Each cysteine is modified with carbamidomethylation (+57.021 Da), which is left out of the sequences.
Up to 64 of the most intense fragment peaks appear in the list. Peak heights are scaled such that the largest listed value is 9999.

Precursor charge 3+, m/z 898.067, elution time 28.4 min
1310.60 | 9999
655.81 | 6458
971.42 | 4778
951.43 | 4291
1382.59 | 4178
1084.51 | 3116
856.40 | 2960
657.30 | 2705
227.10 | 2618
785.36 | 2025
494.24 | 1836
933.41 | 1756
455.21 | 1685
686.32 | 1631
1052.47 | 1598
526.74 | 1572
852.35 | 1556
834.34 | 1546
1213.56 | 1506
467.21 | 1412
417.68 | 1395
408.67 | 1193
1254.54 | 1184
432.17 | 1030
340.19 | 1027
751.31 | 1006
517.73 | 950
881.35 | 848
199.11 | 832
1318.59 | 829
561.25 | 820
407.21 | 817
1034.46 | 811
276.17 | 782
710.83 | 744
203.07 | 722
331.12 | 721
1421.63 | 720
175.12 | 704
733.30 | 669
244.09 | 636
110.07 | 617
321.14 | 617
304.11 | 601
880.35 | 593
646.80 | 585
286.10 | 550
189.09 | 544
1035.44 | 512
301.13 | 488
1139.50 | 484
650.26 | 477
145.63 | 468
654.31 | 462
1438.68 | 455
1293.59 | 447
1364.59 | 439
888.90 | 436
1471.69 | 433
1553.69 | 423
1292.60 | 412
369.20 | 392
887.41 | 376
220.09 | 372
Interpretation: HYTM(ox)TTTVTSDQPELDAQYSMTR (secure, 99%)
Formula: C112H174N30O43S2; Backbone bonds with an ion: 19 of 22
Ions assigned: 1310.60 y11; 655.81 y11²⁺; 971.42 y8; 951.43 b8; 1382.59 b12; 1084.51 y9; 856.40 y7; 657.30 y5; 227.10 PE internal; 785.36 y6; 494.24 y4; 933.41 b8-H2O; 455.21 PELD internal; 1052.47 b9; 526.74 b9²⁺; 852.35 b7; 834.34 b7-H2O; 1213.56 y10; 467.21 b8-H2O²⁺; 417.68 b7-H2O²⁺; 1254.54 b11; 432.17 TSDQ internal; 340.19 PEL internal; 751.31 b6; 517.73 b9-H2O²⁺; 199.11 PE-CO internal; 1318.59 b12-CH4SO; 561.25 b10-H2O²⁺; 407.21 y3; 1034.46 b9-H2O; 276.17 y2; 710.83 y12-H2O²⁺; 203.07 SD internal; 331.12 SDQ internal; 1421.63 y12-NH3; 175.12 y1; 733.30 b6-H2O; 244.09 DQ internal; 110.07 imm(H); 304.11 TSD internal; 646.80 y11-H2O²⁺; 286.10 TSD-H2O internal; 189.09 TS internal; 301.13 b2; 1139.50 b10; 650.26 b5; 654.31 PELDAQ internal; 1438.68 y12; 1293.59 y11-NH3; 1364.59 b12-H2O; 1553.69 y13; 1292.60 y11-H2O

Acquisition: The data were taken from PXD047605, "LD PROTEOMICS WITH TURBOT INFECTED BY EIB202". The analysed material came from Scophthalmus maximus. Sample details: material: liver lipid droplets; time: 48 hours post-injection; treatment: PBS injection (control). Digestion of the proteins employed trypsin. Note that the data were acquired on Q Exactive HF with HCD fragmentation.